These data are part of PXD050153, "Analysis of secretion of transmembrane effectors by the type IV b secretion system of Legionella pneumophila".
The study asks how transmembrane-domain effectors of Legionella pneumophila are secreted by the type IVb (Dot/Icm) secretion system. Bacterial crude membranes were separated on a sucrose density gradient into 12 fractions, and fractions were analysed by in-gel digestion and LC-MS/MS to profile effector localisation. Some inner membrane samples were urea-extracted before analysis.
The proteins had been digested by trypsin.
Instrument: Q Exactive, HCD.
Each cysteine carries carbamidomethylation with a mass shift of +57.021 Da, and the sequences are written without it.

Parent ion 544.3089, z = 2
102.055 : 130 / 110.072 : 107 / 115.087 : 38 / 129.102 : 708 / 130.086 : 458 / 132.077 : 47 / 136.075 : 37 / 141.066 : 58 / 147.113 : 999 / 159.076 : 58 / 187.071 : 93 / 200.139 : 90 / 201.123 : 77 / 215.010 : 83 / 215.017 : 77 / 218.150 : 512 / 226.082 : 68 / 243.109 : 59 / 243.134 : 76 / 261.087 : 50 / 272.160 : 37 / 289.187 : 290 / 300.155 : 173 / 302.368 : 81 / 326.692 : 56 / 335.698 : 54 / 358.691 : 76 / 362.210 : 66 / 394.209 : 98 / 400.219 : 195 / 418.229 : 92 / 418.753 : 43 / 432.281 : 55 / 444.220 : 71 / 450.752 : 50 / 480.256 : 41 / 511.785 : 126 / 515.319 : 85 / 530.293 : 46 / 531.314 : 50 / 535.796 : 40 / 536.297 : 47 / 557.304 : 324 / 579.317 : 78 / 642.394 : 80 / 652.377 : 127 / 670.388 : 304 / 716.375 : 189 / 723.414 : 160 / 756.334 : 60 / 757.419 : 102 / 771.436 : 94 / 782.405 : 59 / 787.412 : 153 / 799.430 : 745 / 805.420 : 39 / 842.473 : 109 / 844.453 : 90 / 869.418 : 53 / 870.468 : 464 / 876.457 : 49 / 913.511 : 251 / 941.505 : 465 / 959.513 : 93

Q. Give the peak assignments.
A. y1 = 147.113 | y2 = 218.150 | y3 = 289.187 | y4 = 418.229 | y5 = 531.314 | b4 = 444.220 | b5 = 557.304 | b6 = 670.388 | b6 2+ = 335.698 | b7 = 799.430 | b7 2+ = 400.219 | b8 = 870.468 | b9 = 941.505 | y1-H2O = 129.102 | y1-NH3 = 130.086 | y2-H2O = 200.139 | y2-NH3 = 201.123 | y3-NH3 = 272.160 | b6-H2O = 652.377 | b6-H2O 2+ = 326.692 | b7-NH3 = 782.405 | a6 = 642.394 | a7 = 771.436 | a8 = 842.473 | a9 = 913.511 | p-NH3 2+ = 535.796 | internal AS-H2O = 141.066 | internal AS = 159.076 | internal EI = 243.134 | imm E = 102.055 | p-NH3 2+ M+1 = 536.297

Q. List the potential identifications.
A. RASEIIEAAK
How sure: high, 99%
Other contenders: none

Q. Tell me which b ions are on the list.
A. b4, b5, b6, b7, b8 and b9.

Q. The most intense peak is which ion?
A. The annotation at m/z 147.113 is y1, which stands for the last residue (K), charge 1+.

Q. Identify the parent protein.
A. ATP synthase subunit b (atpF, Q5ZR97), residues 82 to 91.